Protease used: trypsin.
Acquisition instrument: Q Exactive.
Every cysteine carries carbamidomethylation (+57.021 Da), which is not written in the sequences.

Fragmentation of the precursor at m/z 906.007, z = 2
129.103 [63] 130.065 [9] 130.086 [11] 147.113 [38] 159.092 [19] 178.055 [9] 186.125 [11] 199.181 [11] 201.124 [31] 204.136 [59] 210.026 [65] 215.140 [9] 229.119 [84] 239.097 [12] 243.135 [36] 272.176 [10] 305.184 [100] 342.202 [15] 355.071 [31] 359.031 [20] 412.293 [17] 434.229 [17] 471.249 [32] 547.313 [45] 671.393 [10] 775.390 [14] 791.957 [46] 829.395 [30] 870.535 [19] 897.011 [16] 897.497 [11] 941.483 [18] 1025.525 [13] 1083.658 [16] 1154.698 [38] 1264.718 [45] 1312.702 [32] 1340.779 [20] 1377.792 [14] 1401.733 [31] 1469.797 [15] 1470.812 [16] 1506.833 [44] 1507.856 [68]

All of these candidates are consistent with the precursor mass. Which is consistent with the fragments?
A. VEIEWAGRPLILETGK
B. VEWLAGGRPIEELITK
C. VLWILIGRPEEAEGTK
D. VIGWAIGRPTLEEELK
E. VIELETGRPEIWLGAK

Answer: A
b and y ions that find a matching peak: 18 for A, 3 for B, 5 for C, 1 for D and 3 for E.

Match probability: 0.99
Fragment ions: {"147.113": "y1", "204.136": "y2", "305.184": "y3", "434.229": "y4", "547.313": "y5", "870.535": "y8", "1083.658": "y10", "1154.698": "y11", "1340.779": "y12", "1469.797": "y13", "791.957": "y14^2", "229.119": "b2", "342.202": "b3", "471.249": "b4", "941.483": "b8", "1264.718": "b11", "1377.792": "b12", "1506.833": "b13", "129.103": "y1-H2O", "130.086": "y1-NH3", "186.125": "y2-H2O", "201.124": "a2", "897.011": "precursor-H2O^2", "897.497": "precursor-NH3^2", "215.140": "int. EI-CO", "243.135": "int. EI", "159.092": "W immonium", "1470.812": "y13+i"}